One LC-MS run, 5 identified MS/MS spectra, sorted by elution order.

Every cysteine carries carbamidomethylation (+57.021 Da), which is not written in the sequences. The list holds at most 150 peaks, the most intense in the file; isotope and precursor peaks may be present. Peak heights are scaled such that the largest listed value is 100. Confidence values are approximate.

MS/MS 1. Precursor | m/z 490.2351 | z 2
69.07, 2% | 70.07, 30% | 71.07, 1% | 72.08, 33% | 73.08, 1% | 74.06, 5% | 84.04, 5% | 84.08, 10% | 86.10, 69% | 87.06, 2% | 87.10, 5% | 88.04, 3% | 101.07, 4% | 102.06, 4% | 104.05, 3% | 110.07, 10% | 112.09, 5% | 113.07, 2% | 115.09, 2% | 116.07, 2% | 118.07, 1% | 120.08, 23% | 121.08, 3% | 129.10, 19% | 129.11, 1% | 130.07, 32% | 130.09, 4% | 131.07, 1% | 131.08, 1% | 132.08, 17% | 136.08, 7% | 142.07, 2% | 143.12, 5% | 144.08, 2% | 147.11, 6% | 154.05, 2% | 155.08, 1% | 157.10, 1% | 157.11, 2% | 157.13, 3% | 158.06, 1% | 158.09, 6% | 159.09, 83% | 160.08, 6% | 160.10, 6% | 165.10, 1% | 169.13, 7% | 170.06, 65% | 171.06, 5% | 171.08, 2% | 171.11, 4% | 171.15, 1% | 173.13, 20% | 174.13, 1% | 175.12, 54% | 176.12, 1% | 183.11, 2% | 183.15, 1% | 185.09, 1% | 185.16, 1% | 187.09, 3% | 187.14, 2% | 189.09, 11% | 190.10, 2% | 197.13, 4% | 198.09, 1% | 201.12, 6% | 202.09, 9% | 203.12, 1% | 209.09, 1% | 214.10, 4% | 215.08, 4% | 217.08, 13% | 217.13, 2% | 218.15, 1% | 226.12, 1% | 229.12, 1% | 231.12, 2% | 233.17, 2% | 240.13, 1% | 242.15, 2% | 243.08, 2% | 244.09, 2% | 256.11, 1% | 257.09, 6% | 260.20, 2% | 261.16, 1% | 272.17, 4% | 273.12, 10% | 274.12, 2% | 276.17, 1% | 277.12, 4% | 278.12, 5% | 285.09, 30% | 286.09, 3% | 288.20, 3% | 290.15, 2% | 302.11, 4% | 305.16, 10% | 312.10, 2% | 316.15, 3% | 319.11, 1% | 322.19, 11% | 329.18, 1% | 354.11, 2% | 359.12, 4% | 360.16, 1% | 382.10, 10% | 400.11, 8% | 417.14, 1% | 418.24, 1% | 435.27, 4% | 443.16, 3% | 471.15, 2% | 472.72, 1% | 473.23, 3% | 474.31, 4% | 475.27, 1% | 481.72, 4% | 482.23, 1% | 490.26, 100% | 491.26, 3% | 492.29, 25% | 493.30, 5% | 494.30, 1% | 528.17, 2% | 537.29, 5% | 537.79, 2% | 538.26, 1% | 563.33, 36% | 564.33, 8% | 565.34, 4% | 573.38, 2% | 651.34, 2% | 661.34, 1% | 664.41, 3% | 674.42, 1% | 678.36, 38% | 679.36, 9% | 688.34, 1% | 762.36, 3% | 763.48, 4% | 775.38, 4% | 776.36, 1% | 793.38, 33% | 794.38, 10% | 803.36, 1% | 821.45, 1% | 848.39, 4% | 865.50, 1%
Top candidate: WDDAGIFR, very high
Theoretical neutral mass: 978.4559 Da
Explained intensity: 43%
Protein: Leucine--tRNA ligase (leuS, Q1D366)
Neutral mass: 978.456 Da
Peak annotations: 86.10 -> imm(L/I), 87.10 -> imm(L/I) 13C, 88.04 -> imm(D), 112.09 -> imm(R-NH3), 120.08 -> imm(F), 121.08 -> imm(F) 13C, 129.11 -> imm(R), 143.12 -> GI-CO internal, 157.11 -> y1-H2O+, 158.09 -> y1-NH3+, 159.09 -> imm(W), 160.10 -> imm(W) 13C, 171.11 -> GI internal, 175.12 -> y1+, 176.12 -> y1+ 13C, 233.17 -> IF-CO internal, 242.15 -> AGI internal, 244.09 -> DAG internal, 261.16 -> IF internal, 274.12 -> a2+, 302.11 -> b2+, 305.16 -> y2-NH3+, 322.19 -> y2+, 359.12 -> DDAG internal, 417.14 -> b3+, 418.24 -> y3-NH3+, 435.27 -> y3+, 475.27 -> y4-NH3+, 481.72 -> precursor-NH3++, 492.29 -> y4+, 493.30 -> y4+ 13C, 494.30 -> y4+ 13C2, 563.33 -> y5+, 564.33 -> y5+ 13C, 565.34 -> y5+ 13C2, 661.34 -> y6-NH3+, 678.36 -> y6+, 679.36 -> y6+ 13C, 775.38 -> y7-H2O+, 776.36 -> y7-NH3+, 793.38 -> y7+, 794.38 -> y7+ 13C

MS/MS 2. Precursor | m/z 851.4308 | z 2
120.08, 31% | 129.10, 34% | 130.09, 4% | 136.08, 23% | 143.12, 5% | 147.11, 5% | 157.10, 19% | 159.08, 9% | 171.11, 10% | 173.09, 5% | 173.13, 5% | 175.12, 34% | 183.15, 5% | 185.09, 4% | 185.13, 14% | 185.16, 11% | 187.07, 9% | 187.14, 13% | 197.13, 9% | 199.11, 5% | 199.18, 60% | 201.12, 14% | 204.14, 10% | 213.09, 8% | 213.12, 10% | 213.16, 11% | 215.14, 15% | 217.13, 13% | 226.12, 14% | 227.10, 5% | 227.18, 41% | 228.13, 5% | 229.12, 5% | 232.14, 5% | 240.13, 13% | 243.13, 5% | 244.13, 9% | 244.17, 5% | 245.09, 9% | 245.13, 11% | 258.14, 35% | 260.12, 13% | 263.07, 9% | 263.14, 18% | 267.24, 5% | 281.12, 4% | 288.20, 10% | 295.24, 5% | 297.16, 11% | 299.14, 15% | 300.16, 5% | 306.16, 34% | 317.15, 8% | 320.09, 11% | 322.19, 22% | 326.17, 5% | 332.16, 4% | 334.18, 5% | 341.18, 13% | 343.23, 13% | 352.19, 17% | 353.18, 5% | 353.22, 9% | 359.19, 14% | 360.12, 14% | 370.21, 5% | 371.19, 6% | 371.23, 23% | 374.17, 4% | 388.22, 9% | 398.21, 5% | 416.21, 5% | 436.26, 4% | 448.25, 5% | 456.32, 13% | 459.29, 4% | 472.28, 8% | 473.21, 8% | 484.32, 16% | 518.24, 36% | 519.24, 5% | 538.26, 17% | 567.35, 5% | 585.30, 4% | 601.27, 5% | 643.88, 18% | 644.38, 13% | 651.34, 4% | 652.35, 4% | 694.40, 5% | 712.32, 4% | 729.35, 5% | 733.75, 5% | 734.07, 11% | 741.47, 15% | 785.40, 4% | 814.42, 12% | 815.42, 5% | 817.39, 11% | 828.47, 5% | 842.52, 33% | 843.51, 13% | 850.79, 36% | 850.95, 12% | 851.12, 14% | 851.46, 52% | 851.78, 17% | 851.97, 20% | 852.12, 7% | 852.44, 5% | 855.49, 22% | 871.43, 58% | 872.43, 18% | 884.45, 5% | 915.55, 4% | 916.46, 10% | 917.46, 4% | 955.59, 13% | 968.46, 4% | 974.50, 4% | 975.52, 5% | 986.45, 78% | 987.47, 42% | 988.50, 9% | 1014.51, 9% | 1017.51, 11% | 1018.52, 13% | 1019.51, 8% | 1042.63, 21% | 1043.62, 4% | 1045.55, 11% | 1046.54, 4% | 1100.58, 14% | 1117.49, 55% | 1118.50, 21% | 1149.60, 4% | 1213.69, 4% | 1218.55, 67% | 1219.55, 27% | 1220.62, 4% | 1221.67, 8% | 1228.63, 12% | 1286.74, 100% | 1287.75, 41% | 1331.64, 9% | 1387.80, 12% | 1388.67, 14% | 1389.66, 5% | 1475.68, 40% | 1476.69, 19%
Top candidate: LLSGLTMDGYLSEFR, very high
Theoretical neutral mass: 1700.8444 Da
Explained intensity: 36%
Protein: Uncharacterized protein (MXAN_0584, Q1DES1)
Neutral mass: 1700.847 Da
Peak annotations: 120.08 -> imm(F), 136.08 -> imm(Y), 175.12 -> y1+, 199.18 -> a2+, 227.18 -> b2+, 240.13 -> LSG-H2O internal, 258.14 -> LSG internal, 322.19 -> y2+, 334.18 -> GYL internal, 343.23 -> a4+, 353.22 -> b4-H2O+, 359.19 -> SGLT internal, 371.23 -> b4+, 538.26 -> y4+, 567.35 -> b6-H2O+, 601.27 -> y10-NH3++, 651.34 -> y5+, 729.35 -> y13-H2O++, 814.42 -> y6+, 815.42 -> y6+ 13C, 871.43 -> y7+, 872.43 -> y7+ 13C, 968.46 -> y8-H2O+, 986.45 -> y8+, 1117.49 -> y9+, 1118.50 -> y9+ 13C, 1218.55 -> y10+, 1219.55 -> y10+ 13C, 1331.64 -> y11+, 1388.67 -> y12+, 1475.68 -> y13+, 1476.69 -> y13+ 13C
Likely also present: GVSATPFSLTGSLPLVR (2+, m/z 851.48): 157.10 -> b2+, 244.13 -> b3+, 416.21 -> b5+, 484.32 -> y4+, 955.59 -> y9+, 1018.52 -> b11+, 1042.63 -> y10+, 1286.74 -> y12+, 1387.80 -> y13+

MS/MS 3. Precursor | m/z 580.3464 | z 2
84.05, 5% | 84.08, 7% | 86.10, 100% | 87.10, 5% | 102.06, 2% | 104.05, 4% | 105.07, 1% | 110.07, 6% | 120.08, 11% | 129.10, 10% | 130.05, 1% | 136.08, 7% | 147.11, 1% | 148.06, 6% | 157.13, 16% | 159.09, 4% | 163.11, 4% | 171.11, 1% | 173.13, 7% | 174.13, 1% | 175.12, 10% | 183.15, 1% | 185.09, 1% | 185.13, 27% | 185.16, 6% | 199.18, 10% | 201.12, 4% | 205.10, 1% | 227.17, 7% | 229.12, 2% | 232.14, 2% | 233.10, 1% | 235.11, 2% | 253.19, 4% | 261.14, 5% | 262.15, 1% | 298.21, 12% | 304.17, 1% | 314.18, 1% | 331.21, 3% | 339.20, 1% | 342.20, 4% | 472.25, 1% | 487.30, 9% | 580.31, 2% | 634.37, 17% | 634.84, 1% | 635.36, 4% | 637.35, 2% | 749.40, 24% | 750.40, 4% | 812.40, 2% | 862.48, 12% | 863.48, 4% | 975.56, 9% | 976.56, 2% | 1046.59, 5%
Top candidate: LALLDFGVVGR, very high
Theoretical neutral mass: 1158.6761 Da
Explained intensity: 75%
Protein: ABC1 domain protein (MXAN_3899, Q1D5J4)
Neutral mass: 1158.678 Da
Peak annotations: 86.10 -> imm(L/I), 87.10 -> imm(L/I) 13C, 120.08 -> imm(F), 157.13 -> a2+, 175.12 -> y1+, 185.13 -> b2+, 199.18 -> LL-CO internal, 201.12 -> LD-CO internal, 205.10 -> FG internal, 227.17 -> LL internal, 229.12 -> LD internal, 232.14 -> y2+, 298.21 -> b3+, 304.17 -> FGV internal, 331.21 -> y3+, 342.20 -> LLD internal, 487.30 -> y5+, 634.37 -> y6+, 635.36 -> y6+ 13C, 749.40 -> y7+, 750.40 -> y7+ 13C, 862.48 -> y8+, 863.48 -> y8+ 13C, 975.56 -> y9+, 976.56 -> y9+ 13C, 1046.59 -> y10+

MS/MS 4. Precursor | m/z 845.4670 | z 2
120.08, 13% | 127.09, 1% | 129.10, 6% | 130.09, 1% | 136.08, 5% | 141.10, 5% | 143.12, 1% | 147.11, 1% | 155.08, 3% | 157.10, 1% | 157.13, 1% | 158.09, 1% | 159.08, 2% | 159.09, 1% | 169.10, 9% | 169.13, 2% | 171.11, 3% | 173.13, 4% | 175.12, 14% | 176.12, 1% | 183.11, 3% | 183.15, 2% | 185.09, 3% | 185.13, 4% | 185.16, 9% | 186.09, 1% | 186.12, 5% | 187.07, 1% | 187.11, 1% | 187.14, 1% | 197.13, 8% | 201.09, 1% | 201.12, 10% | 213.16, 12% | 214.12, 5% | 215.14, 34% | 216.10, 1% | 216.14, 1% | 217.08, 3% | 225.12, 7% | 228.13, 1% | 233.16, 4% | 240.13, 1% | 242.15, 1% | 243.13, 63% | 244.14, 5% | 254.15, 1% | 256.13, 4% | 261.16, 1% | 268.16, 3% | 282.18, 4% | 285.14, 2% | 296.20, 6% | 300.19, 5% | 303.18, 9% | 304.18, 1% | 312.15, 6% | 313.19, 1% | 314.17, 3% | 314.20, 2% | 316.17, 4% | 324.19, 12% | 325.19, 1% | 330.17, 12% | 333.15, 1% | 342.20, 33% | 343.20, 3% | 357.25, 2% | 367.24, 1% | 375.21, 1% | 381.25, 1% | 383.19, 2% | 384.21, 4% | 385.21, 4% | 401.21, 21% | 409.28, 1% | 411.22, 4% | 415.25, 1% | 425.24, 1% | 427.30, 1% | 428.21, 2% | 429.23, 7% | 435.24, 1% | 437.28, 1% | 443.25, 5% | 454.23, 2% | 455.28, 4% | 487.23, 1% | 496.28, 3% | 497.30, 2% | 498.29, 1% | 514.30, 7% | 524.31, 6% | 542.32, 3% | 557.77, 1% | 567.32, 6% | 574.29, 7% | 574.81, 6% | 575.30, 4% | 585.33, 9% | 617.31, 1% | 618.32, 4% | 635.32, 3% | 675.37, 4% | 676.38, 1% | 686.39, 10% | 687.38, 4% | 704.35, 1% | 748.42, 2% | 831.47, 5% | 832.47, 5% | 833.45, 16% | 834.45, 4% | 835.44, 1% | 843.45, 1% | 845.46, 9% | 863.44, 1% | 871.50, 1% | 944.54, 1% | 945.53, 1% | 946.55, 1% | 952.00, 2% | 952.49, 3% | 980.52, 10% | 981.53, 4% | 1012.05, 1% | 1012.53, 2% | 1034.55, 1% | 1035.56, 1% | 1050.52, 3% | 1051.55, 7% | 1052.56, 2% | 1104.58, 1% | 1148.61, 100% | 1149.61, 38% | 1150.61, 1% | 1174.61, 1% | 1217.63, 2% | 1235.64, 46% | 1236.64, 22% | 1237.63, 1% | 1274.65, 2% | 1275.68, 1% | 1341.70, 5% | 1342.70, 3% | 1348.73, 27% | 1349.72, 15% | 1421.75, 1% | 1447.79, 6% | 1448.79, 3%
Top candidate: ELVLSPAFFTALPER, very high
Theoretical neutral mass: 1688.9138 Da
Explained intensity: 75%
Protein: Non-ribosomal peptide synthetase/polyketide synthase (MXAN_3779, Q1D5W2)
Neutral mass: 1688.919 Da
Peak annotations: 120.08 -> imm(F), 141.10 -> PA-CO internal, 157.10 -> SP-CO internal, 157.13 -> AL-CO internal, 158.09 -> y1-NH3+, 169.10 -> PA internal, 173.13 -> LS-CO internal, 175.12 -> y1+, 176.12 -> y1+ 13C, 183.11 -> LS-H2O internal, 185.09 -> SP internal, 185.13 -> AL internal, 185.16 -> LV-CO internal, 201.12 -> LS internal, 213.16 -> LV internal, 215.14 -> a2+, 216.14 -> a2+ 13C, 225.12 -> b2-H2O+, 243.13 -> b2+, 244.14 -> b2+ 13C, 256.13 -> SPA internal, 282.18 -> ALP internal, 300.19 -> VLS internal, 314.20 -> a3+, 316.17 -> PAF internal, 324.19 -> b3-H2O+, 325.19 -> b3-H2O+ 13C, 342.20 -> b3+, 343.20 -> b3+ 13C, 401.21 -> y3+, 411.22 -> ALPE internal, 437.28 -> b4-H2O+, 455.28 -> b4+, 514.30 -> y4+, 524.31 -> b5-H2O+, 542.32 -> b5+, 567.32 -> y5-H2O+, 574.81 -> y10++, 575.30 -> y10++ 13C, 585.33 -> y5+, 618.32 -> y11++, 635.32 -> PAFFTA internal, 686.39 -> y6+, 833.45 -> y7+, 834.45 -> y7+ 13C, 845.46 -> precursor++, 980.52 -> y8+, 981.53 -> y8+ 13C, 1051.55 -> y9+, 1052.56 -> y9+ 13C, 1148.61 -> y10+, 1149.61 -> y10+ 13C, 1150.61 -> y10+ 13C2, 1217.63 -> y11-H2O+, 1235.64 -> y11+, 1236.64 -> y11+ 13C, 1348.73 -> y12+, 1349.72 -> y12+ 13C, 1447.79 -> y13+, 1448.79 -> y13+ 13C

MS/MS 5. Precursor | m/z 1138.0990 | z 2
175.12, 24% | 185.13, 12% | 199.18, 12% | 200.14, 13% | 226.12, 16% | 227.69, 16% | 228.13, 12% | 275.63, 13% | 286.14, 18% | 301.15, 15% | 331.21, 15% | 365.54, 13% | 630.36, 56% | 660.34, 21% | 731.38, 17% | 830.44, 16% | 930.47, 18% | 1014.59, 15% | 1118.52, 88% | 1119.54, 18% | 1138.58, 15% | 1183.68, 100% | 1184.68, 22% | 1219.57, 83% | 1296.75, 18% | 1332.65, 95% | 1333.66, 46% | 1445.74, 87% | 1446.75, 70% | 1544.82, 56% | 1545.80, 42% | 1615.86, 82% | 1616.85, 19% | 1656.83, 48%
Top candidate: AYGPASLAVILTGMGQDGLEGVR, high
Theoretical neutral mass: 2274.1678 Da
Explained intensity: 69%
Protein: Protein-glutamate methylesterase/protein-glutamine glutaminase 4 (cheB4, Q1CX06)
Neutral mass: 2274.183 Da
Peak annotations: 175.12 -> y1+, 185.13 -> LA internal, 226.12 -> GPA internal, 286.14 -> DGL internal, 331.21 -> y3+, 630.36 -> y6+, 660.34 -> b7+, 731.38 -> b8+, 830.44 -> b9+, 930.47 -> y9+, 1118.52 -> y11+, 1219.57 -> y12+, 1332.65 -> y13+, 1333.66 -> y13+ 13C, 1445.74 -> y14+, 1446.75 -> y14+ 13C, 1544.82 -> y15+, 1615.86 -> y16+, 1616.85 -> y16+ 13C

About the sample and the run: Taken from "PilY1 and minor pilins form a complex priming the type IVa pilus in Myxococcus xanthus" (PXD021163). This sample is of Myxococcus xanthus DK 1622 origin. The sample: strain: DK1622 derivative. The proteins underwent trypsin digestion. MS/MS acquired on Q Exactive.